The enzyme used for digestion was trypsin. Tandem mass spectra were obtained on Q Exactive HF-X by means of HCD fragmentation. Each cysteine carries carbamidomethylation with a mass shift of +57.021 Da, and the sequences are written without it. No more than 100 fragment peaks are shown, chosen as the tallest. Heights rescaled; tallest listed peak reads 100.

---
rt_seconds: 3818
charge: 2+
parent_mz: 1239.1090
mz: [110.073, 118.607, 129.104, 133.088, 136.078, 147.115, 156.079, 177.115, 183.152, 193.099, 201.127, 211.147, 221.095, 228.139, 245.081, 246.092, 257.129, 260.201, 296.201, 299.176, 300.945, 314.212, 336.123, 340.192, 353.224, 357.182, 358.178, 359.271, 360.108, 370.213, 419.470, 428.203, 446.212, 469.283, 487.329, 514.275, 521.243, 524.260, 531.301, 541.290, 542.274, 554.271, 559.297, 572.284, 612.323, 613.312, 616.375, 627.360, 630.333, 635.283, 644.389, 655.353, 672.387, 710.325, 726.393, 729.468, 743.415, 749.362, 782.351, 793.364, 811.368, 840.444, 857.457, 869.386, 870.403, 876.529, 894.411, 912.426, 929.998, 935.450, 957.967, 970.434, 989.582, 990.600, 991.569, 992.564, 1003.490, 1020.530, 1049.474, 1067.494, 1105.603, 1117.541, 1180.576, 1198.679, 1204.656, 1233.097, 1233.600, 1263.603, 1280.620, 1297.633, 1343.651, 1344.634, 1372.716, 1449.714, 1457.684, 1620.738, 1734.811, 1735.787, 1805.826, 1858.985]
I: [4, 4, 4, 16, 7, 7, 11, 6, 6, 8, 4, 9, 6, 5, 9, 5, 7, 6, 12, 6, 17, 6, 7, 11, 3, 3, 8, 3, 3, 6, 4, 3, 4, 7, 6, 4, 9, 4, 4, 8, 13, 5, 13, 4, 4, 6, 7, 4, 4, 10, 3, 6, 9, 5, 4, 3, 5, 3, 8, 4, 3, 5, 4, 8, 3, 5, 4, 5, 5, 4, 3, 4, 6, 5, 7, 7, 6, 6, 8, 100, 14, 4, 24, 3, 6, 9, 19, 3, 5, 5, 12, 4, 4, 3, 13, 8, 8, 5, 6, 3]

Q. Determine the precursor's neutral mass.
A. M = (m/z − 1.00728) × 2 = 2476.203 Da.

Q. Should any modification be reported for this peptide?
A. None to report.

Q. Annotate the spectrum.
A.
* 110.073 = imm(H)
* 136.078 = imm(Y)
* 156.079 = y1
* 183.152 = int LP-CO
* 201.127 = b2
* 211.147 = int LP
* 228.139 = int NL
* 246.092 = int MN
* 257.129 = y2
* 296.201 = b3-H2O
* 299.176 = int NLA
* 314.212 = b3
* 358.178 = y3
* 446.212 = int SLMN
* 521.243 = y4
* 531.301 = a5
* 541.290 = b5-H2O
* 542.274 = b5-NH3
* 554.271 = int YNYL
* 559.297 = b5
* 635.283 = y5
* 644.389 = a6
* 655.353 = b6-NH3
* 672.387 = b6
* 710.325 = int PTSFNY
* 726.393 = b7-NH3
* 743.415 = b7
* 782.351 = y6
* 840.444 = b8-NH3
* 857.457 = b8
* 869.386 = y7
* 894.411 = y15-H2O^2
* 970.434 = y8
* 1003.490 = b9-NH3
* 1020.530 = b9
* 1049.474 = y9-H2O
* 1067.494 = y9
* 1117.541 = b10-NH3
* 1180.576 = y10
* 1280.620 = b11-NH3
* 1297.633 = b11
* 1343.651 = y11
* 1457.684 = y12
* 1620.738 = y13
* 1734.811 = y14
* 1805.826 = y15

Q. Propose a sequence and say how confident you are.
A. ISLMNLANYNYLPTSFNYTTH
Probability: 99%
Other possibilities: none in contention

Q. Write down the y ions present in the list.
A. y1, y2, y3, y4, y5, y6, y7, y8, y9, y10, y11, y12, y13, y14 and y15.

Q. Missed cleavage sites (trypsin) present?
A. None present.

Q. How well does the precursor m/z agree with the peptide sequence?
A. +12.2 ppm, based on a calculated m/z of 1239.0939.